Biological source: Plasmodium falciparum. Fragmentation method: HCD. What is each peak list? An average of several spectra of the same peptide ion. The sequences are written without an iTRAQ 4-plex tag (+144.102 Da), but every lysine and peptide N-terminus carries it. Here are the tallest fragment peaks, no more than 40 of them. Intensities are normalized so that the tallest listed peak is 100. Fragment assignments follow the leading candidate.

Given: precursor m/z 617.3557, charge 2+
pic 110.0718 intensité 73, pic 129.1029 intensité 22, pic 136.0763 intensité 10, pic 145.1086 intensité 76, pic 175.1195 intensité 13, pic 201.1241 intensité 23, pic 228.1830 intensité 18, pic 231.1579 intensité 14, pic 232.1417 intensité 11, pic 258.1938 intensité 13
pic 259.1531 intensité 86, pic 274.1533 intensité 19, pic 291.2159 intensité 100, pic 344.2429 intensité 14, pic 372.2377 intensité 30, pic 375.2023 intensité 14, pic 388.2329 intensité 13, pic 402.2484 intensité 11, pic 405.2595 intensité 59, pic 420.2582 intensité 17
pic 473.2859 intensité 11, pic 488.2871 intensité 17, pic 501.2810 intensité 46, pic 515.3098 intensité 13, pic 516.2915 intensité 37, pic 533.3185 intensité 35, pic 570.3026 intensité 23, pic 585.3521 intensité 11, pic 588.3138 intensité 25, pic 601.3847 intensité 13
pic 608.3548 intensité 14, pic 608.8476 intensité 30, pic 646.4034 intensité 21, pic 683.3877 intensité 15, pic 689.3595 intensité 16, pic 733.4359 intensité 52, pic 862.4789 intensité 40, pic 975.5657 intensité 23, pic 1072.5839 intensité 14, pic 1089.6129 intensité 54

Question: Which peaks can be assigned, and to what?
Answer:
145.1086	cleaved tag
201.1241	SI internal
231.1579	a1
259.1531	b1
291.2159	y1
344.2429	a2
372.2377	b2
388.2329	y2-17
405.2595	y2
473.2859	a3
488.2871	y7^2+
501.2810	b3
515.3098	y3-18
516.2915	y3-17
533.3185	y3
570.3026	b4-18
588.3138	b4
608.3548	p-18^2+
608.8476	p-17^2+
646.4034	y4
683.3877	b5-18
733.4359	y5
862.4789	y6
975.5657	y7

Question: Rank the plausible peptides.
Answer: NIESIQNK [almost certain, 99%]

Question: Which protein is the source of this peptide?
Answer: Merozoite surface protein 9 (MSP9, Q8I5D2), residues 134 to 141.

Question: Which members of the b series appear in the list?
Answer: b1, b2, b3 and b4.

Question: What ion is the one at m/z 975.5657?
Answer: It is y7 at m/z 975.5657: the last 7 residues (IESIQNK), charge 1+.